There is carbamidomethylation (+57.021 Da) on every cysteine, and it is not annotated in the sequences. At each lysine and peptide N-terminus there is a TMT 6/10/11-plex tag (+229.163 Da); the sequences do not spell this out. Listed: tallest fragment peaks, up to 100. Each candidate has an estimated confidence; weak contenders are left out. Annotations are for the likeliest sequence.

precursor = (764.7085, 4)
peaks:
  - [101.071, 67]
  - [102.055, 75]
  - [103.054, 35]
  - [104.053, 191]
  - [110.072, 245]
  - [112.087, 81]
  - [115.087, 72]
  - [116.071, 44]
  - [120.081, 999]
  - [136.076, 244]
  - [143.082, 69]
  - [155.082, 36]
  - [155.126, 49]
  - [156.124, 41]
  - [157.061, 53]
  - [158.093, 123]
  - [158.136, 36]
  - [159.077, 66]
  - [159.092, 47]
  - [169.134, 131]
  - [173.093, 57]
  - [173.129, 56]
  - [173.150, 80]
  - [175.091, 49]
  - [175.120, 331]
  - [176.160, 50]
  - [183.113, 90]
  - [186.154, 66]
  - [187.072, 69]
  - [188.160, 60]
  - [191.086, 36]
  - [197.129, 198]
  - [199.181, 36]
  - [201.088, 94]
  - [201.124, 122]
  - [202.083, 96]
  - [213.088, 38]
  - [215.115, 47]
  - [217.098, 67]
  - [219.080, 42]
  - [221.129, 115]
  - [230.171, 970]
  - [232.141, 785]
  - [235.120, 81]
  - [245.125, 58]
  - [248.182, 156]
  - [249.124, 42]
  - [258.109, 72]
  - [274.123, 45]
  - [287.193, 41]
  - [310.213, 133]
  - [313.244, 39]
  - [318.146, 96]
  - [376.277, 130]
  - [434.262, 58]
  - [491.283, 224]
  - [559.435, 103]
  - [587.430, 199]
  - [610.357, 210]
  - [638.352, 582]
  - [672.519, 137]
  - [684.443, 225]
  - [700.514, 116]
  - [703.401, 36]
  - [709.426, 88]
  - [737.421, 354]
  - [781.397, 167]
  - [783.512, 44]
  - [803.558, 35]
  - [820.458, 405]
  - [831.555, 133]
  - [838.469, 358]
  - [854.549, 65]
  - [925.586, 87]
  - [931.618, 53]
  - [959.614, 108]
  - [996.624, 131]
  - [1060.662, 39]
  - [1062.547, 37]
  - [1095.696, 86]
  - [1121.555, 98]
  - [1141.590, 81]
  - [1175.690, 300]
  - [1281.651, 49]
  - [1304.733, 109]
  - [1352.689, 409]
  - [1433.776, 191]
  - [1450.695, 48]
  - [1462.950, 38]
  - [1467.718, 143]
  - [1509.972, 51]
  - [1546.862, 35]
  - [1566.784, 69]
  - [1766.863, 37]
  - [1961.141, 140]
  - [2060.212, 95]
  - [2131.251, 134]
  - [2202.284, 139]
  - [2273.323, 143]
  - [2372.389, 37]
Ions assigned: 175.120 y_1 | 684.443 y_6 | 783.512 y_7 | 854.549 y_8 | 925.586 y_9 | 996.624 y_10 | 1095.696 y_11 | 1509.972 y_13 | 587.430 b_1 | 700.514 b_2 | 831.555 b_3 | 959.614 b_4 | 1060.662 b_5 | 1175.690 b_6 | 1304.733 b_7 | 1433.776 b_8 | 1546.862 b_9 | 1961.141 b_11 | 2060.212 b_12 | 2131.251 b_13 | 2202.284 b_14 | 2273.323 b_15 | 2372.389 b_16 | 158.093 y_1-NH3 | 245.125 y_2-NH3 | 559.435 a_1 | 672.519 a_2 | 803.558 a_3 | 931.618 a_4 | 310.213 PVI internal | 101.071 Imm-Q | 102.055 Imm-E | 104.053 Imm-M | 112.087 Imm-R-NH3 | 230.171 cleaved tag
Potential peptides:
1. KIMQTDEEIGKVAAAVPVIISR: almost certain, 99%
Modifications: only the fixed ones
Monoisotopic mass: 3054.8084 Da
Precursor error: -1.1 ppm
Intensity explained: 37%
From protein: Dr1-associated corepressor (DRAP1, Q14919)
Protein positions: 19-40
Species: Homo sapiens
Measured neutral mass: 3054.805 Da
Order taken from the database: G10-K11, P17-S21

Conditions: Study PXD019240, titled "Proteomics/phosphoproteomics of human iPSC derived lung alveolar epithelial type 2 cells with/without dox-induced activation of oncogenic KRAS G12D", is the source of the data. Taxon: Homo sapiens. Conditions of this sample: strain: iPSC line with NKX2-1 GFP and SFTPC tdTomato reporters; material: iPSC-derived alveolar epithelial type 2 cells; genotype: doxycycline-inducible KRAS G12D in AAVS1; extract: whole proteome; tmt mix: doxycycline vs vehicle. The proteins were cleaved with trypsin. Measurements were performed with Q Exactive HF-X as the instrument. Fragment peaks have been charge-reduced to 1+ wherever their charge could be determined.